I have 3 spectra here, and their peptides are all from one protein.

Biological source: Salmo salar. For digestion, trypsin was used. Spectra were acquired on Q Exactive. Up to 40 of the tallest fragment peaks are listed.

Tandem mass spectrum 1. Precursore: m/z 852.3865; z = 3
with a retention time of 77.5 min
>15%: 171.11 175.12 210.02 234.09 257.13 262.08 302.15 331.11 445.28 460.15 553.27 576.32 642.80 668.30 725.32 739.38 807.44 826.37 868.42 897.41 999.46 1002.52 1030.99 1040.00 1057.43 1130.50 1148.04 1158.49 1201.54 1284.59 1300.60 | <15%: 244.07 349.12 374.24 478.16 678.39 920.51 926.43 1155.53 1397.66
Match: C[Carbamidomethyl]TSEPPRVVEELTC[Carbamidomethyl]ATGDGSAYR
Assignment confidence: 99%
Fragment assignments: 553.27 (y5) | 826.37 (y8) | 725.32 (y7) | 897.41 (y9) | 1057.43 (y10) | 1284.59 (b11) | 1158.49 (y11) | 262.08 (b2) | 642.80 (b11²⁺) | 234.09 (a2) | 1030.99 (y19-NH3²⁺) | 175.12 (y1) | 460.15 (b4-H2O) | 668.30 (y6) | 331.11 (b3-H2O) | 678.39 (internal PPRVVE) | 244.07 (b2-H2O) | 1155.53 (b10) | 1397.66 (b12) | 478.16 (b4) | 349.12 (b3)

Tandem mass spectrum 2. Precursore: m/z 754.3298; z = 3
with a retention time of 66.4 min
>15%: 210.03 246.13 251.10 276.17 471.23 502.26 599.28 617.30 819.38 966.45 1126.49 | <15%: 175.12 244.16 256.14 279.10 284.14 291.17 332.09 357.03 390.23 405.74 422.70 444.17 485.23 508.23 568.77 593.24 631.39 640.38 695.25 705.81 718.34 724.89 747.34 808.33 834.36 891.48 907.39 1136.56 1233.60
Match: NPDHEKMPWC[Carbamidomethyl]FTTDPETR
Assignment confidence: 99%
Fragment assignments: 502.26 (y4) | 599.28 (y5-H2O) | 276.17 (y2) | 819.38 (y7) | 966.45 (y8) | 1126.49 (y9) | 284.14 (internal PW) | 718.34 (y6) | 175.12 (y1) | 444.17 (internal PWC[Carbamidomethyl]) | 834.36 (b7-H2O) | 256.14 (internal PW-CO) | 485.23 (y4-NH3)

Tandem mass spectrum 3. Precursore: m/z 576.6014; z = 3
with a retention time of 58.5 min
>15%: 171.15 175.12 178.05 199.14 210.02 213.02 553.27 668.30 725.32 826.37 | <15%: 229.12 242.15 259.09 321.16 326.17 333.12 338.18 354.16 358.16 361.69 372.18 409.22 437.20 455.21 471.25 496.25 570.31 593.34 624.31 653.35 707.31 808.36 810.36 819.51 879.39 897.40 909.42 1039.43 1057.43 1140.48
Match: VVEELTC[Carbamidomethyl]ATGDGSAYR
Assignment confidence: 99%
Fragment assignments: 553.27 (y5) | 725.32 (y7) | 171.15 (a2) | 826.37 (y8) | 668.30 (y6) | 199.14 (b2) | 175.12 (y1) | 897.40 (y9) | 259.09 (internal EE) | 879.39 (y9-H2O) | 409.22 (y3) | 1039.43 (y10-H2O) | 496.25 (y4) | 358.16 (internal VEE) | 372.18 (internal EEL) | 1140.48 (y11-H2O) | 229.12 (internal VE) | 338.18 (y2) | 808.36 (y8-H2O) | 1057.43 (y10) | 321.16 (y2-NH3) | 707.31 (y7-H2O) | 333.12 (internal TC[Carbamidomethyl]A) | 471.25 (internal VEEL) | 570.31 (b5) | 354.16 (internal EEL-H2O) | 653.35 (b6-H2O)

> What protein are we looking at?
Plasminogen (LOC106571394, A0A1S3MAB2).

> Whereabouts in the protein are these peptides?
CTSEPPRVVEELTCATGDGSAYR (262-284), VVEELTCATGDGSAYR (269-284), NPDHEKMPWCFTTDPETR (326-343).

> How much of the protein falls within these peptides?
41 out of 806 residues (5%).